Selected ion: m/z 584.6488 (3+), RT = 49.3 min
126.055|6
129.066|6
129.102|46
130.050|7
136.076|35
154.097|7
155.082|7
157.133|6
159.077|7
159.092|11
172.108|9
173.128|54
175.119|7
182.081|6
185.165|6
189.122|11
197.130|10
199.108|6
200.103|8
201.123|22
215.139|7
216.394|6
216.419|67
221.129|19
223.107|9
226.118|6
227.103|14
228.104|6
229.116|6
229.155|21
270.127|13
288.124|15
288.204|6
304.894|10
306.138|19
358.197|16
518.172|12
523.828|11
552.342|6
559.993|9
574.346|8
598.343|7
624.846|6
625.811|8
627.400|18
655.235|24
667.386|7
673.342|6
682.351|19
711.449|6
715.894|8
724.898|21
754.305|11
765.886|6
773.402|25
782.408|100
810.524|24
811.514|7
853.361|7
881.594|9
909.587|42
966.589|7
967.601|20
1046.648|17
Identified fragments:
189.122: y2 +LG
201.123: b2 +SI
711.449: b7
810.524: b8 +V
909.587: b9 +V
1046.648: b10 +H
523.828: b10^2
574.346: b11^2 +T
667.386: b13^2 +GE
724.898: b14^2 +D
782.408: b15^2 +D
682.351: y13-18^2
715.894: b14-18^2
773.402: b15-18^2
173.128: a2
881.594: a9
Peptide call: SIIGRAIVVHTGEDDLG
Match probability: 99%
Mods: none
Chemical formula: C75H126N22O26
Monoisotopic mass: 1750.9214 Da
Mass error: +1.8 ppm
Share of listed intensity explained: 40%
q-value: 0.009
Measured neutral mass: 1750.925 Da
Residues the ladder does not order: S1-I2, I3-I7, G12-E13, L16-G17

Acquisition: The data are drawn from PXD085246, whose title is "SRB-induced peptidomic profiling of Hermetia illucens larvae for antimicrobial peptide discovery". Source organism: Hermetia illucens. The sample: material: whole larvae; time: fifth-instar larvae, 24 h after challenge; treatment: untreated control; extract: 8 M urea lysate, ultrafiltration filtrate (peptides). These peptides were analyzed without prior protease digestion. Spectra from Q Exactive HF-X, fragmentation method HCD.